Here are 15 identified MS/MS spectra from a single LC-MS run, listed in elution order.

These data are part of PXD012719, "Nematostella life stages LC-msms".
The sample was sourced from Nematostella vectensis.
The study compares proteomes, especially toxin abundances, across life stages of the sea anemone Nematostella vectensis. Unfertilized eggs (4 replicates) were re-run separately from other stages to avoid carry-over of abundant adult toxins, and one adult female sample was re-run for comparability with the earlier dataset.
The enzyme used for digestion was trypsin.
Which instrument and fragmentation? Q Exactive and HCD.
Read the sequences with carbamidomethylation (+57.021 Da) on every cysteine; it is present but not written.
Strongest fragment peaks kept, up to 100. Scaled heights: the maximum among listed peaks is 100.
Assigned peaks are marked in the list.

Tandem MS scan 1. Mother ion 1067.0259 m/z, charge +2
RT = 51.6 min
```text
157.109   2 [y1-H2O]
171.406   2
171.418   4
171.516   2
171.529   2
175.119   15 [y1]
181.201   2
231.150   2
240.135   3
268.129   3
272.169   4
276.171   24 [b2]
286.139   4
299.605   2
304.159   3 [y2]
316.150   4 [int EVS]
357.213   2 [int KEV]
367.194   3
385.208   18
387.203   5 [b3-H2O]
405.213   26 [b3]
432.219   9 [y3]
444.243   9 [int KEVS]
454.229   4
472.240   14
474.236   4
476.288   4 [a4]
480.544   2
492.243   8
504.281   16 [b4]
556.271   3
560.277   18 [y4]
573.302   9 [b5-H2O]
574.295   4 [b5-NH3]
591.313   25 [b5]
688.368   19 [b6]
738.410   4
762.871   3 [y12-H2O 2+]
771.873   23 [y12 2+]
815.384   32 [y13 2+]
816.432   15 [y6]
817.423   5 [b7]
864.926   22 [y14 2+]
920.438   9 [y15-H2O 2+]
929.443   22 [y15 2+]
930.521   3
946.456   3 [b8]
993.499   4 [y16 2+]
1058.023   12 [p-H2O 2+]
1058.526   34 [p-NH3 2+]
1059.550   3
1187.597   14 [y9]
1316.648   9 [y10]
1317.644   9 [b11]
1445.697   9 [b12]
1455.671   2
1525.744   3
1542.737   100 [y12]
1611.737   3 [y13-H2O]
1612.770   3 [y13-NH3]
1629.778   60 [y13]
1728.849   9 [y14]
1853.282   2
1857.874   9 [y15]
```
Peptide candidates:
1. FKEVSPEEEELQKQQER	99%

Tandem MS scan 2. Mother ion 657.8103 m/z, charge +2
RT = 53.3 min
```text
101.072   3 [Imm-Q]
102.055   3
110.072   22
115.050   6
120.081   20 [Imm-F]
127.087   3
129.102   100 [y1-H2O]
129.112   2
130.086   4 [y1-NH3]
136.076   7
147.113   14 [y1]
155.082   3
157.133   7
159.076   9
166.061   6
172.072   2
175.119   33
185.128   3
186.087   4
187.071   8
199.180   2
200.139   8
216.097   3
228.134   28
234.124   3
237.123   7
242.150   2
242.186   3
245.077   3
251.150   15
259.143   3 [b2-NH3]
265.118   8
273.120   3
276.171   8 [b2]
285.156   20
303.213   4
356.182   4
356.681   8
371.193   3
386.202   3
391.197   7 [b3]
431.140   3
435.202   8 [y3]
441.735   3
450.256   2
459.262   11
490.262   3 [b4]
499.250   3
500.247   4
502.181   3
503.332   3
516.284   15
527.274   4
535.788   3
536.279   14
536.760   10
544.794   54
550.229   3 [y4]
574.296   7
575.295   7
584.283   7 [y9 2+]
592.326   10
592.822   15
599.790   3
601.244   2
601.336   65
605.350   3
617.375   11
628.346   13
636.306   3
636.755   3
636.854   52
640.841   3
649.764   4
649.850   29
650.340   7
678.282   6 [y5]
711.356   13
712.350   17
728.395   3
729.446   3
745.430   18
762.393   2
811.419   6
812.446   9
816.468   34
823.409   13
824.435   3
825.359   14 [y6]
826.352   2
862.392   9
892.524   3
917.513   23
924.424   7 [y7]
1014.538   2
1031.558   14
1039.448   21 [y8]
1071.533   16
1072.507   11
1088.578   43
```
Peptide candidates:
1. FKDVFQDCQK	90%

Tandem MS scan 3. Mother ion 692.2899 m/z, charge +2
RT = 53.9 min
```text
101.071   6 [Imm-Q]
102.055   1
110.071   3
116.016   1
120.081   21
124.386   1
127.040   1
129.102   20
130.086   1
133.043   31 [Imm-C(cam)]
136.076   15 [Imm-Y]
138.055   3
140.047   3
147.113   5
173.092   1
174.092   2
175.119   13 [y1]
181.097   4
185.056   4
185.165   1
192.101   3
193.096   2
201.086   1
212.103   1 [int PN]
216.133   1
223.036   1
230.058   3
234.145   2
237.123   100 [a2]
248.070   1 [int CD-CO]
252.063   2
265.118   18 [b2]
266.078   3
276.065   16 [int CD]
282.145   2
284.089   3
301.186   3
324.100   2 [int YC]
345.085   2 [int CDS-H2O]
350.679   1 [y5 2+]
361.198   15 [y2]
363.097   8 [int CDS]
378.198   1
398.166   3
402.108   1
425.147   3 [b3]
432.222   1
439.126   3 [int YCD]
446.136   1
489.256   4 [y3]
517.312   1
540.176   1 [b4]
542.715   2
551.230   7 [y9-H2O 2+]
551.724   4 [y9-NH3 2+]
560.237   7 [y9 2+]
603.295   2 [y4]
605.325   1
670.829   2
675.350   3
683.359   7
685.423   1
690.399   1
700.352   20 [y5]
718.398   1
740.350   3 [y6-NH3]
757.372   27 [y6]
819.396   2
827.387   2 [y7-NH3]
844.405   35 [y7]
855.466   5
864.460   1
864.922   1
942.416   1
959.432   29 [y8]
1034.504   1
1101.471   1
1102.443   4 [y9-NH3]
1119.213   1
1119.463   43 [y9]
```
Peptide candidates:
1. TYCDSGPNQWR	99%

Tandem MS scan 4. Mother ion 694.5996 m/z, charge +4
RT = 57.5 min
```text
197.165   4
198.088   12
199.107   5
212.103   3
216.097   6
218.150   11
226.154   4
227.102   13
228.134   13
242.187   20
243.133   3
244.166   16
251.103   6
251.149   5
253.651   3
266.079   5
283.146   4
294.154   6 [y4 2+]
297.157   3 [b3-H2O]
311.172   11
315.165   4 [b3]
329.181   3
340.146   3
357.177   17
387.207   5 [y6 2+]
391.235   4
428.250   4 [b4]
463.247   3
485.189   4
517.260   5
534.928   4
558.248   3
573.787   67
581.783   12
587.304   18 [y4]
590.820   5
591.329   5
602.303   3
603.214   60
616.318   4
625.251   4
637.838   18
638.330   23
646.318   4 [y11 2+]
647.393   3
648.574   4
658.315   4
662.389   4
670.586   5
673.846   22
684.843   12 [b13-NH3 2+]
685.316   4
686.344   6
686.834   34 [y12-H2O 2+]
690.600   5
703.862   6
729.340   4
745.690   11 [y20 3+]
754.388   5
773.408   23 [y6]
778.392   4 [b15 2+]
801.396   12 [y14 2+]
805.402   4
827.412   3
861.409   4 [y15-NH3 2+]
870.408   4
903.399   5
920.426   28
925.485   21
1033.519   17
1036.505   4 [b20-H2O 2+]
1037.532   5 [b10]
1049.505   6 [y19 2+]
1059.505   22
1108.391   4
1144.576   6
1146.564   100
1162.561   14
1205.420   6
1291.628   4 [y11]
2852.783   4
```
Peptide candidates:
1. VSQLIHNSSAHPNVASCTVSVHFQR	90%

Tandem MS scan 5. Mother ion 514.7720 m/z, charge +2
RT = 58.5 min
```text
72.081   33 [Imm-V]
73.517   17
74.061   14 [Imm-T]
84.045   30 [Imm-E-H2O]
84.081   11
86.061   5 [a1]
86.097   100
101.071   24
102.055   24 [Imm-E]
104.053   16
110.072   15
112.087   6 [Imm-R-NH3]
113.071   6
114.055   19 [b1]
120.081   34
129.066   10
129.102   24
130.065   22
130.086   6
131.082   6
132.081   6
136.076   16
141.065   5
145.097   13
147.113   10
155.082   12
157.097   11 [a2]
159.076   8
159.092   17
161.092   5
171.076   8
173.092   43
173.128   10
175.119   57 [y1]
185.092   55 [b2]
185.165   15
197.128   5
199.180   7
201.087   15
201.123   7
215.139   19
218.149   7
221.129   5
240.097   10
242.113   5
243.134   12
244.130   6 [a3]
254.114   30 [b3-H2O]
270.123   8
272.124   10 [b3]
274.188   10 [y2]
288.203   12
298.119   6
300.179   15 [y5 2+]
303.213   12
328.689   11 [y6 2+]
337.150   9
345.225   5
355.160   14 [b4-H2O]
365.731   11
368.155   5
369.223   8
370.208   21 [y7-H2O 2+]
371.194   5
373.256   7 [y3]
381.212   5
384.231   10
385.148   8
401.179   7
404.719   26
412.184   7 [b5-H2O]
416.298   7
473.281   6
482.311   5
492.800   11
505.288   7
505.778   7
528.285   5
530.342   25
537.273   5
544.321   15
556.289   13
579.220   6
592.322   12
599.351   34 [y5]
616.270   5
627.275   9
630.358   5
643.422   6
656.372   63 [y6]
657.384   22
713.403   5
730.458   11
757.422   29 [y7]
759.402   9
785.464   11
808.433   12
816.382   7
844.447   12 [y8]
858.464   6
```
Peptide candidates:
1. [+42.0106]-AASTGPEVVR	99%

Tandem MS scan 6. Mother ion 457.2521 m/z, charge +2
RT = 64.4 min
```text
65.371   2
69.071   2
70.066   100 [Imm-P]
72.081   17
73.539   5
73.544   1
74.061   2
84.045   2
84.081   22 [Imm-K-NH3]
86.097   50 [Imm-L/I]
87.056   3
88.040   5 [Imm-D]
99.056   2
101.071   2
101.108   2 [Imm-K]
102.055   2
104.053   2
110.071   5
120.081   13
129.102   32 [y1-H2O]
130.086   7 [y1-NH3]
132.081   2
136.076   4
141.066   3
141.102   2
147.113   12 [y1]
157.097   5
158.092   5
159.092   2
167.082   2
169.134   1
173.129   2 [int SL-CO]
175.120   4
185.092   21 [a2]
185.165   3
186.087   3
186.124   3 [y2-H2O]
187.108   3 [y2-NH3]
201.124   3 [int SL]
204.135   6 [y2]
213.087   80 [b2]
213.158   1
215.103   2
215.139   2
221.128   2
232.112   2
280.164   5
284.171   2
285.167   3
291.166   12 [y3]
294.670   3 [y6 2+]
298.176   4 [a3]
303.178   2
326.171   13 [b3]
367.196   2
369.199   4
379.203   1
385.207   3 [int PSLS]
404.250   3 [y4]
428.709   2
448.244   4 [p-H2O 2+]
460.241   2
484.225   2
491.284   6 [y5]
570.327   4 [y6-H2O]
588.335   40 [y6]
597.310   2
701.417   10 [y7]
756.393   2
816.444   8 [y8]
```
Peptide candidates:
1. PDLPSLSGK	99%

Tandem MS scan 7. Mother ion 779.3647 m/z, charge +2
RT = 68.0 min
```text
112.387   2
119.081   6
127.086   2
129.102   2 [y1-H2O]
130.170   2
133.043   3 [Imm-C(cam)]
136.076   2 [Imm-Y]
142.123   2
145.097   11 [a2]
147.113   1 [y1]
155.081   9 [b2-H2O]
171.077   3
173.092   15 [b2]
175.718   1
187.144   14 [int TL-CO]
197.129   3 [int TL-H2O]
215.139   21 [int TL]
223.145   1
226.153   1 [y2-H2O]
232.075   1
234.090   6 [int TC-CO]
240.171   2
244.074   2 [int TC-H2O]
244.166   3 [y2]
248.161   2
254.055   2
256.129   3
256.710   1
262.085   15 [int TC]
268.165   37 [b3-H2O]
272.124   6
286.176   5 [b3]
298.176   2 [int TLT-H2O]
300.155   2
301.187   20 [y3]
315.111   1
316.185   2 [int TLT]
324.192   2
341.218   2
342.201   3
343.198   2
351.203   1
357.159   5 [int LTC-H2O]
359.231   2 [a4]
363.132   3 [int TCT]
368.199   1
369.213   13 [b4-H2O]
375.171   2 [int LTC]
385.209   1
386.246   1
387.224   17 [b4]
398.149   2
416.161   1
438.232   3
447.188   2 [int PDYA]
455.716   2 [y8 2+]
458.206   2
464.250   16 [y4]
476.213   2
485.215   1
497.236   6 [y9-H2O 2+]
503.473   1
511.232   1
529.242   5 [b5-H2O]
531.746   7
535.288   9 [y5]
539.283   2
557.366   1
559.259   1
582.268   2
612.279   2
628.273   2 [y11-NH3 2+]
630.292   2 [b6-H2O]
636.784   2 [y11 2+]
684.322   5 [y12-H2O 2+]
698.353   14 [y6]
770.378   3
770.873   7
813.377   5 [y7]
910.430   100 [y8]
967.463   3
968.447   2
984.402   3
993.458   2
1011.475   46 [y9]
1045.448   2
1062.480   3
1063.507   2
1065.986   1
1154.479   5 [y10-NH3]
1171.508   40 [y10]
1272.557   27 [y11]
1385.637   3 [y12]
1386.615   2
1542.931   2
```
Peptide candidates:
1. ATLTCTPDYAYGPK	99%

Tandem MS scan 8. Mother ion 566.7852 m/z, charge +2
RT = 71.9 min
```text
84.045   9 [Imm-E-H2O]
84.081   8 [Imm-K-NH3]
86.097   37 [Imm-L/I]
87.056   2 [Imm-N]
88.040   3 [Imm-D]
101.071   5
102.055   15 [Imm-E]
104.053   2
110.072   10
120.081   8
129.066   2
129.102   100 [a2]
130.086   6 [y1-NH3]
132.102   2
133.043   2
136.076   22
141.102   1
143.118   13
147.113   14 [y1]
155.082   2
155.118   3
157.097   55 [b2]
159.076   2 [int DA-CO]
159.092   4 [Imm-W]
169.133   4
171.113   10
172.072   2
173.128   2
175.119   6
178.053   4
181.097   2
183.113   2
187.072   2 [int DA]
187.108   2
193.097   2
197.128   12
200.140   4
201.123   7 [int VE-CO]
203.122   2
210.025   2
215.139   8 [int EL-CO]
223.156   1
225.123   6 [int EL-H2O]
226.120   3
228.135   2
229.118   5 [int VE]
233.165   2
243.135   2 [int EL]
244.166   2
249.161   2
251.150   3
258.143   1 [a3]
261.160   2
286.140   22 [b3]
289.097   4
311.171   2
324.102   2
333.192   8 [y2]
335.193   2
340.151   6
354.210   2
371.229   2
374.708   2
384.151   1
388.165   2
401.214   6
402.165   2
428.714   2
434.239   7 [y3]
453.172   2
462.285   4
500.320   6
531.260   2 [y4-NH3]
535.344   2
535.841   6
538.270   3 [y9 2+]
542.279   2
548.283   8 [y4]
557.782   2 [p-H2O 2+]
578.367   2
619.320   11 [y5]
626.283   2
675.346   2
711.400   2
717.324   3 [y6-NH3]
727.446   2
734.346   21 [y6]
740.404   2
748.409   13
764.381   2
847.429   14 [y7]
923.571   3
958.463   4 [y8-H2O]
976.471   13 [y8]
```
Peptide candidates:
1. GVELDANTWK	99%

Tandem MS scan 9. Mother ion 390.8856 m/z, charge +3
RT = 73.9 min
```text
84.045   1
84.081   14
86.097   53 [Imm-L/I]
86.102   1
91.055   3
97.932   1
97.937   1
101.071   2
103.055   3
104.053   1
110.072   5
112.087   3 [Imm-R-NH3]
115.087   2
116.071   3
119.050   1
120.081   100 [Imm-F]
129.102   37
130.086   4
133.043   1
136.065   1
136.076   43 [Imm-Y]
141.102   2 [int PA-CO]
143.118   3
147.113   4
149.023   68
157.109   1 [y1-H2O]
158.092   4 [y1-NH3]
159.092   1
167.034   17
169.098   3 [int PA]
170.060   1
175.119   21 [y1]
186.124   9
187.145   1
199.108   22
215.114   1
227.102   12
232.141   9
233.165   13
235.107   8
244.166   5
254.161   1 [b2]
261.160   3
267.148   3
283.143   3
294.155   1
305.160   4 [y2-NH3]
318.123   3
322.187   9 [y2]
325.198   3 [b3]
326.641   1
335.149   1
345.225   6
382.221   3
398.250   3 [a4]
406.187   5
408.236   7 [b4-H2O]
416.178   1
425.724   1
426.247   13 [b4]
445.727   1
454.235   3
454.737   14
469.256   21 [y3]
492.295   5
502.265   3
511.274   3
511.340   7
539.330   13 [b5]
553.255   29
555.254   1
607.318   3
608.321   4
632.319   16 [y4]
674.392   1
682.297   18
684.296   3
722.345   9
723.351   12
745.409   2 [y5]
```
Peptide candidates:
1. RPATLYFFR	99%

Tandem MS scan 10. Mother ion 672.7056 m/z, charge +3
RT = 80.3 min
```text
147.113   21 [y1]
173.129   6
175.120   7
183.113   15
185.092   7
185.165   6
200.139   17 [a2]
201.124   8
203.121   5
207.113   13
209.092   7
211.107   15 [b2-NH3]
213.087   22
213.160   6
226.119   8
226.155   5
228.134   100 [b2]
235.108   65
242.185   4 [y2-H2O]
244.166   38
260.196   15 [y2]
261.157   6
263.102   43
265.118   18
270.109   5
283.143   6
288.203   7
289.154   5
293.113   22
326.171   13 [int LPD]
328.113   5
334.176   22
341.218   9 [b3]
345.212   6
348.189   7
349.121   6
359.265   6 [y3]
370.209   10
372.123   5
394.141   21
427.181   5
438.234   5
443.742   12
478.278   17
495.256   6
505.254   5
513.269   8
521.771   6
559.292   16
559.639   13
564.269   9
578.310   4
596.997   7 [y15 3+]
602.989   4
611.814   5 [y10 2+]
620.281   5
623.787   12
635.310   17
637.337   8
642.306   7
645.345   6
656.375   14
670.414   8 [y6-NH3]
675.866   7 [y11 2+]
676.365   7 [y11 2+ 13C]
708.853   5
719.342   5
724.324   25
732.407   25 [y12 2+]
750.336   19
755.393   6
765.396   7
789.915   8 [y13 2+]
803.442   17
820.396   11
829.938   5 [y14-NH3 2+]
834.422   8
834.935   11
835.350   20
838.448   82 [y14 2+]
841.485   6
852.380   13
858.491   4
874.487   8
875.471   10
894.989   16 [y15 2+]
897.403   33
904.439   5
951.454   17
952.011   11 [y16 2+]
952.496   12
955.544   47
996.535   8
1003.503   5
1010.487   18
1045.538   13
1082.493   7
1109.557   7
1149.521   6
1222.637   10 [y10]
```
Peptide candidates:
1. INLPDIKDEQYKAEVLK	99%

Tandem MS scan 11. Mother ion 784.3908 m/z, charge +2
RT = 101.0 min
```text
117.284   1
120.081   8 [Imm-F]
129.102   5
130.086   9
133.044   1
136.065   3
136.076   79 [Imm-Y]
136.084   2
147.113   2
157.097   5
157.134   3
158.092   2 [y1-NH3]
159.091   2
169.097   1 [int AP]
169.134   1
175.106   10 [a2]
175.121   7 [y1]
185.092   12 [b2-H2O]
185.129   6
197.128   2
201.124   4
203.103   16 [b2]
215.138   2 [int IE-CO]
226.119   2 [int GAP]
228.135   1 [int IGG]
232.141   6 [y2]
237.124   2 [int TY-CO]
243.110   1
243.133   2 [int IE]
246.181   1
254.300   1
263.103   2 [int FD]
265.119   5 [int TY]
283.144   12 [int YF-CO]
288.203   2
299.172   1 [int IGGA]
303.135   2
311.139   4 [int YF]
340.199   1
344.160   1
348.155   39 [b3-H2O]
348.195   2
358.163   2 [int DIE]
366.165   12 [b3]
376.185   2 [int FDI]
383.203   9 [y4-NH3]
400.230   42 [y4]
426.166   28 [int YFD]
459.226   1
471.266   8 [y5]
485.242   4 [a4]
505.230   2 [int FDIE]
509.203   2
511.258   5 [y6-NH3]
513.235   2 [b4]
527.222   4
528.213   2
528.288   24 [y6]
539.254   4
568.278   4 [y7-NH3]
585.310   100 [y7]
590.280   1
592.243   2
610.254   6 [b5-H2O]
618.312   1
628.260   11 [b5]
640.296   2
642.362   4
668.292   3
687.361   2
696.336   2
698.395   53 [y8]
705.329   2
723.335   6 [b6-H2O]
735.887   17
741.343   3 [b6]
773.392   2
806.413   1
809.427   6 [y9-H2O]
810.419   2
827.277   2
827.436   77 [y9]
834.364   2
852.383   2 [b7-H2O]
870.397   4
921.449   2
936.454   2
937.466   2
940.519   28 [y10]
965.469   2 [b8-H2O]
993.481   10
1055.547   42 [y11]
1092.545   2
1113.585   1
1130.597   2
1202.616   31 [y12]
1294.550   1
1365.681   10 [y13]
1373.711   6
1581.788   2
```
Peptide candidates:
1. TTYFDIEIGGAPAGR	99%

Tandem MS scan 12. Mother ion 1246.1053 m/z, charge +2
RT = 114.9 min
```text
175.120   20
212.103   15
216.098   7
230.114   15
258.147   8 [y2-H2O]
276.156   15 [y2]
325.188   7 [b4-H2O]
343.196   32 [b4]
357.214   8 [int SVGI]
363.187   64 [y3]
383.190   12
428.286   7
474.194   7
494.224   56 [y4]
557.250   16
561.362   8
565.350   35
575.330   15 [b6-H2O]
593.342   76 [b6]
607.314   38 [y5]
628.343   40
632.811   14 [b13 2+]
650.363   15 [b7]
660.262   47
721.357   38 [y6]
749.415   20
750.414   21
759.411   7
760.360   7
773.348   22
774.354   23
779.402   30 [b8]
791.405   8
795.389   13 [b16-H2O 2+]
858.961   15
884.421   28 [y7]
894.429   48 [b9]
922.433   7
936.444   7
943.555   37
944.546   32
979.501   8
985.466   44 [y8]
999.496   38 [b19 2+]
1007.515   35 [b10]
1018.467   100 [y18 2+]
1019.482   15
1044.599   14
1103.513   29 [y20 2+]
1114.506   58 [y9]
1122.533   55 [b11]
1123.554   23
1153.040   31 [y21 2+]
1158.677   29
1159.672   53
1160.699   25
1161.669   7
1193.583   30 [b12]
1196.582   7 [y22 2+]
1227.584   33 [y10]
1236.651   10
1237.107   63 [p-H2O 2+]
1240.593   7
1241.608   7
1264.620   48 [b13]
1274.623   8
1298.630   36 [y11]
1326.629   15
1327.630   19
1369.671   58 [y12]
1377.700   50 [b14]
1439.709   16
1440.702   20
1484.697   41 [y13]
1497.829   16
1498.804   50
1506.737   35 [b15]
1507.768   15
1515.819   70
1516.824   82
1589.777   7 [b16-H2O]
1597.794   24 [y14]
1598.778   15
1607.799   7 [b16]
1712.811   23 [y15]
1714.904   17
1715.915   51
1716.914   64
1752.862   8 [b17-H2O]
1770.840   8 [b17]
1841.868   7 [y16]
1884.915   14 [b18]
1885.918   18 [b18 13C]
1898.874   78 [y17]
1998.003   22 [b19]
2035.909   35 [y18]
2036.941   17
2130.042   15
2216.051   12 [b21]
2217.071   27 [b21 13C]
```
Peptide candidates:
1. VSVGIHGEDIDAAIETYNLMSEK	99%

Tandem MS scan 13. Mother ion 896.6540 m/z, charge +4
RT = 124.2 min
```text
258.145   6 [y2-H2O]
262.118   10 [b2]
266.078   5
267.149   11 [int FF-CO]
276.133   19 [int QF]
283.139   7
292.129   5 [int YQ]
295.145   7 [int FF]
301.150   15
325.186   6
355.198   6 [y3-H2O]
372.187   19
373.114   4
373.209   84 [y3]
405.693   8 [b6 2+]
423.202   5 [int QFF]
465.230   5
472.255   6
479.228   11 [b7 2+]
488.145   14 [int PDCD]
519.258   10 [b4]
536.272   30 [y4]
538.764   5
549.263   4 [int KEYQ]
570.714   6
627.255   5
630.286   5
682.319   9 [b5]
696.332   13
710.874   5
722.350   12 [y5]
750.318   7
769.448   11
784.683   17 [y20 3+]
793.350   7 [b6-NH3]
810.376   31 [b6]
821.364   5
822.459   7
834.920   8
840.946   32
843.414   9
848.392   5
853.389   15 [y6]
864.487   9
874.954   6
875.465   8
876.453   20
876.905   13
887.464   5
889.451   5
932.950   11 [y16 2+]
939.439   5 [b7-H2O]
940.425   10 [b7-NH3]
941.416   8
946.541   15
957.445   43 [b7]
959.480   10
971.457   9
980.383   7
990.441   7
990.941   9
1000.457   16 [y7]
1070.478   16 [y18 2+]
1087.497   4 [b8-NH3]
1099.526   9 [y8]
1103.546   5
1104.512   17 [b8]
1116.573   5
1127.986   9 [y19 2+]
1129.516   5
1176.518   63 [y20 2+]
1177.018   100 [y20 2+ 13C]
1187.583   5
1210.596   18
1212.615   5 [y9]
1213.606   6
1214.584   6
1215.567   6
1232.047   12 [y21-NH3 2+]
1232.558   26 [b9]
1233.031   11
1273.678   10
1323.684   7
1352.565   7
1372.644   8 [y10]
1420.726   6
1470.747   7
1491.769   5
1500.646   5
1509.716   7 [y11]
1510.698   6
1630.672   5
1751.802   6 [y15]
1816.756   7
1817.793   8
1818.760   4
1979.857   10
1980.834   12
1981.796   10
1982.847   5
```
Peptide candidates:
1. NFKEYQFFQPDCDLGGGAHCIVFMWYPEK	99%

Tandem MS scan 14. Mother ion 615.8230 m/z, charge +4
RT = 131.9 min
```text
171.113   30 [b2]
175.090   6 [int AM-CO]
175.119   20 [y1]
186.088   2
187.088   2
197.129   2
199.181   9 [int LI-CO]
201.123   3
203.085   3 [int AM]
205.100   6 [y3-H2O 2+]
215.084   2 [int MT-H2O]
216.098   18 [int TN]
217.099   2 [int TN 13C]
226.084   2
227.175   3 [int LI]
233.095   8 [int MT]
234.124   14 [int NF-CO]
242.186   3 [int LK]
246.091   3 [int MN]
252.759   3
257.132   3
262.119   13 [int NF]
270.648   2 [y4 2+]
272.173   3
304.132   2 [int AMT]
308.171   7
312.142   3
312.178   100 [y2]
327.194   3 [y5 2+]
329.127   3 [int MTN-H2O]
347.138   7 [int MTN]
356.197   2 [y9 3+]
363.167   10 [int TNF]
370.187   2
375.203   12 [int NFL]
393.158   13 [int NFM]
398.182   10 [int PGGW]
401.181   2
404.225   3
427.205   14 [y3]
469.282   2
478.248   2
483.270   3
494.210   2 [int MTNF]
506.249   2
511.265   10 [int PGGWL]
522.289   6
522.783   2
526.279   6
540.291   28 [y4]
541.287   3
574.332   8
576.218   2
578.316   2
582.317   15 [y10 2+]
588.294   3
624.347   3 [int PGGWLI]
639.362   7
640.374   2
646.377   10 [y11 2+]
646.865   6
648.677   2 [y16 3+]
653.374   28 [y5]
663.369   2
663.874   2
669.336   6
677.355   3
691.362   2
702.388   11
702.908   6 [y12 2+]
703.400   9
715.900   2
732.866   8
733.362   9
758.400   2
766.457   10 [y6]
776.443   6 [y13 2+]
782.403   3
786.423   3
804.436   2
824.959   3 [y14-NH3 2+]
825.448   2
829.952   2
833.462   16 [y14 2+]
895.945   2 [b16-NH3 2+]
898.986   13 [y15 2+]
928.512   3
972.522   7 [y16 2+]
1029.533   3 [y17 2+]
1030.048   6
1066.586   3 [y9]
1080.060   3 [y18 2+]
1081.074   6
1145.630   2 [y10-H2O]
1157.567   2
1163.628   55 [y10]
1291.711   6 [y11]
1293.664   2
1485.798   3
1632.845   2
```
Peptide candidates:
1. VAMTNFMNFLKPGGWLIIDHR	99%

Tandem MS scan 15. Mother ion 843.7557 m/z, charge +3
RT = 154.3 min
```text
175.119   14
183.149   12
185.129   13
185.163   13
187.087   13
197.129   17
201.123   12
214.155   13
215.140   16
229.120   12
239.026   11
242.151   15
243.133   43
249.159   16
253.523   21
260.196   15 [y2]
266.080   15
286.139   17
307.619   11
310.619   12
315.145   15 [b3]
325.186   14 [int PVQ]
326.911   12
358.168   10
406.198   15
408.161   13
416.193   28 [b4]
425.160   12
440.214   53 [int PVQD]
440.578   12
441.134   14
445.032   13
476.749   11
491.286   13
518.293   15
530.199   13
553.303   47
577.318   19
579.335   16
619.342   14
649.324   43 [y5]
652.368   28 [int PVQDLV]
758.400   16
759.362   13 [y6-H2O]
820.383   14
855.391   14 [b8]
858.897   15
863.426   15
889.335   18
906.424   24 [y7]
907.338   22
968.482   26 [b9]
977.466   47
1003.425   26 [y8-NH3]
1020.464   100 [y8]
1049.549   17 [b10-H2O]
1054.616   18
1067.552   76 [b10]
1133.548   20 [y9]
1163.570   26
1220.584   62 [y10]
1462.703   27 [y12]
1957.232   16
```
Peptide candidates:
1. AGWTPVQDLVIESLNEQMEELK	99%